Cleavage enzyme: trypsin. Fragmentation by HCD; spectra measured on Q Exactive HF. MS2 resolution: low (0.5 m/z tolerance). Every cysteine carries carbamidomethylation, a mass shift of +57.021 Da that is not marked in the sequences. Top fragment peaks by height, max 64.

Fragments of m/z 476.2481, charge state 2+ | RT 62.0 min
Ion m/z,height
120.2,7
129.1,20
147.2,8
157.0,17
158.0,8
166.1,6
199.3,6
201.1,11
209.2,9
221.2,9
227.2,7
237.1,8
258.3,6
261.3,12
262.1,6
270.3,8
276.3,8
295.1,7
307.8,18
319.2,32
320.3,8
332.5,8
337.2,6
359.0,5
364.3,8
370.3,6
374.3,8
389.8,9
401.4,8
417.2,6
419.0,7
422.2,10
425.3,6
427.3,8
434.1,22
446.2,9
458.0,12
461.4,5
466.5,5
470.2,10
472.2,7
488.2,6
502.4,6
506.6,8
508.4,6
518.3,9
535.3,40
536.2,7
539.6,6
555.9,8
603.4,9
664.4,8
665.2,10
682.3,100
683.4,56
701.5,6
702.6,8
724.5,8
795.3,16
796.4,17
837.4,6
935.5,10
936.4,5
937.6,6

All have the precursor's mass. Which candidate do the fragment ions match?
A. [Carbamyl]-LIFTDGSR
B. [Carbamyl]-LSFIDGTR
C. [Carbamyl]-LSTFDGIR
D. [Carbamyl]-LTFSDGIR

A, i.e. [Carbamyl]-LIFTDGSR.

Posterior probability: 0.90
What each peak is: y3 = 319.2 | y4 = 434.1 | y5 = 535.3 | y6 = 682.3 | y7 = 795.3 | b1 = 157.0 | b2 = 270.3 | b4 = 518.3 | y6-18 = 664.4 | y6-17 = 665.2 | a1 = 129.1 | imm. F = 120.2 | y5 iso1 = 536.2 | y6 iso1 = 683.4